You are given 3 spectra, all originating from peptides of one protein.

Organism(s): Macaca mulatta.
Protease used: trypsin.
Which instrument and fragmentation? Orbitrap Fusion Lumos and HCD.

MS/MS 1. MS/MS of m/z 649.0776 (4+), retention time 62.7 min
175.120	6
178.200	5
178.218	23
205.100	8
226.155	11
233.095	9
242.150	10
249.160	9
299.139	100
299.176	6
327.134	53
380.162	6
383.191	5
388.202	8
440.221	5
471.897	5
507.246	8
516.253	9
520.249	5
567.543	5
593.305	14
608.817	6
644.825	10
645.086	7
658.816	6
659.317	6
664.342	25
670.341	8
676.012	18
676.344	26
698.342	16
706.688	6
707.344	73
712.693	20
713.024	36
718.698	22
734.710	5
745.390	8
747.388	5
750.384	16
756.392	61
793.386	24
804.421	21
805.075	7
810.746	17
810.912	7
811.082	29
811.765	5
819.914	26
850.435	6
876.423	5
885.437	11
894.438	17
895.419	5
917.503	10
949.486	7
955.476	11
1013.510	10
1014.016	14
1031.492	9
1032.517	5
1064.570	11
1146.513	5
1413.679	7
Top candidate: YYLQGAKMPKPGLDHTEASFSPR
Chance of being right: 0.99
Peak identities:
299.139,a2
707.344,y13²⁺
756.392,y21³⁺
327.134,b2
811.082,y22³⁺ 13C
819.914,y15²⁺
676.344,y19³⁺ 13C
664.342,y6
793.386,y7
718.698,y20³⁺
676.012,y19³⁺
894.438,y8
810.746,y22³⁺
698.342,y13-H2O²⁺
593.305,y5
1014.016,y19²⁺ 13C
226.155,internal PK
955.476,b8
885.437,y16²⁺
242.150,internal LQ
1013.510,y19²⁺
644.825,p-NH3⁴⁺
1031.492,y9
516.253,y9²⁺
507.246,y9-H2O²⁺
388.202,internal GAKM
949.486,y17²⁺
1413.679,y13
810.912,y15-H2O²⁺
659.317,y12²⁺ 13C
658.816,y12²⁺
850.435,b15²⁺
175.120,y1
567.543,y21⁴⁺
471.897,y13³⁺
876.423,y8-H2O
520.249,internal PGLDH
1146.513,y10
383.191,internal PGLD
440.221,b3

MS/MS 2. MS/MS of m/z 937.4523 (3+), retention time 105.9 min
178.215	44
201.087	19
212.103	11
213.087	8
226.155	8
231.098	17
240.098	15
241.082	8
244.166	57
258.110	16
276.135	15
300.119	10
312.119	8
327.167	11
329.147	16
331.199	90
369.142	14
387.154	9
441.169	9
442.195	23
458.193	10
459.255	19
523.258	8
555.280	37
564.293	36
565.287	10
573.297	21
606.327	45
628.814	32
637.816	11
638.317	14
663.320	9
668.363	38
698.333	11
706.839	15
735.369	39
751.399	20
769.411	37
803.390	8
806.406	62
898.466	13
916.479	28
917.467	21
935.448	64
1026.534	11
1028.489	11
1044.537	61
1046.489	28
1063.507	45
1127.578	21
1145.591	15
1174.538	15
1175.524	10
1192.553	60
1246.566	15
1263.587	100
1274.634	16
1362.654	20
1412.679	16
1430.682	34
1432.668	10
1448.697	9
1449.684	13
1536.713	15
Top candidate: LPTQDITFQTESSVAEQEAEFQSPK
Chance of being right: 0.98
Peak identities:
1263.587,y11
331.199,y3
935.448,y8
806.406,y7
1044.537,b9
1192.553,y10
244.166,y2
606.327,y5
1063.507,y9
735.369,y6
668.363,b6
555.280,b5
769.411,b7
1430.682,b13-H2O
916.479,b8
1046.489,y9-NH3
442.195,internal PTQD
1127.578,b10-H2O
751.399,b7-H2O
1362.654,y12
201.087,internal AE
459.255,y4
231.098,internal TE
1274.634,b11
258.110,internal EQ
329.147,internal AEQ
1145.591,b10
1246.566,y11-NH3
276.135,internal FQ
1536.713,y14
240.098,internal EQ-H2O
1174.538,y10-H2O
369.142,internal EQE-H2O
898.466,b8-H2O
1449.684,y13
1026.534,b9-H2O
327.167,internal PTQ
1432.668,y13-NH3
1175.524,y10-NH3
1448.697,b13
387.154,internal EQE
523.258,y9-H2O²⁺
226.155,y2-H2O
213.087,internal TE-H2O

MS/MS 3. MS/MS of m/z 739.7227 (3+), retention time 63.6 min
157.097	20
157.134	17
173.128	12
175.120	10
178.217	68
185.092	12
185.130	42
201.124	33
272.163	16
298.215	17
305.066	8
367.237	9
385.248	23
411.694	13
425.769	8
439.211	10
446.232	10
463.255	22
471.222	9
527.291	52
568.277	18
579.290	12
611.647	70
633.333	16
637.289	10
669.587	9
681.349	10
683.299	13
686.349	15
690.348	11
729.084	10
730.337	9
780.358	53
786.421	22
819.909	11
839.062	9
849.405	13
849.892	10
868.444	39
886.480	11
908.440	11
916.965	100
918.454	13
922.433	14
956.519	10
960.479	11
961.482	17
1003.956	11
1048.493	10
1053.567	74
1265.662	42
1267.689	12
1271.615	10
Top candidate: LAISPPATSNPDPAVSHVTNTK
Chance of being right: 0.99
Peak identities:
916.965,y18²⁺
1053.567,y10
527.291,y10²⁺
185.130,b2
1265.662,y12
868.444,y17²⁺
201.124,internal IS
385.248,b4
463.255,y4
786.421,y7
157.097,internal SP-CO
568.277,internal PPATSN
157.134,a2
298.215,b3
633.333,y12²⁺
272.163,internal AIS
185.092,internal SP
173.128,internal IS-CO
908.440,y18-NH3²⁺
819.909,y16²⁺
690.348,y13²⁺
960.479,y19²⁺
956.519,y9
681.349,y13-H2O²⁺
446.232,y4-NH3
367.237,b4-H2O
471.222,internal PATSN

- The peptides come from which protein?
  Inter-alpha-trypsin inhibitor heavy chain 4 (ITIH4, F7GAG4).

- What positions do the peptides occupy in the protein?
  LPTQDITFQTESSVAEQEAEFQSPK (513-537), YYLQGAKMPKPGLDHTEASFSPR (627-649), LAISPPATSNPDPAVSHVTNTK (705-726).

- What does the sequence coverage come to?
  Coverage by residue: 70 of 977 (7%).